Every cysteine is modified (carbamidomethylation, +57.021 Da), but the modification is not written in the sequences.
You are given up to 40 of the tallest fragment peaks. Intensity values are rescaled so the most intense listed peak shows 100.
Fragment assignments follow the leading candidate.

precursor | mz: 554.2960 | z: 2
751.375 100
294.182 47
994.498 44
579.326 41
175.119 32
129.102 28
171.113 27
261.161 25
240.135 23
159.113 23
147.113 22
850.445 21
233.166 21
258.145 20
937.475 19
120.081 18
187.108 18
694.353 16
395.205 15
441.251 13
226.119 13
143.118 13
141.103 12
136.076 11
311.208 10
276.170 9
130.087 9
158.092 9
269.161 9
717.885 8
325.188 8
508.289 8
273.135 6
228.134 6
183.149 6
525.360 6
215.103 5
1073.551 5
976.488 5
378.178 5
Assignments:
136.08 → Imm-Y
143.12 → a2+
158.09 → y1-NH3+
159.11 → internal-SV-CO
171.11 → b2+
175.12 → y1+
187.11 → internal-SV
240.14 → b3-H2O+
258.15 → b3+
378.18 → y3-NH3+
395.21 → y3+
508.29 → y4+
579.33 → y5+
694.35 → y6+
751.38 → y7+
850.45 → y8+
937.48 → y9+
976.49 → y10-H2O+
994.50 → y10+
Proposed peptides:
  LGSVGDALGYR, very strong
Modified residues: none; Molecular formula: C48H78N14O16; Calculated monoisotopic mass: 1106.5720 Da; Precursor error: +4.9 ppm; Matched intensity: 61%; Cleavages seen: 9 of 10; Taxon: Homo sapiens; Order taken from the database: G9-Y10

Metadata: Organism of origin: Homo sapiens. Conditions of this sample: clinical group: histologically normal; time: adult; material: heart; extract: basic reversed-phase peptide fractionation; method: basic reversed-phase fractionation, LTQ Orbitrap Elite; fraction: 24. Fragmentation type: HCD.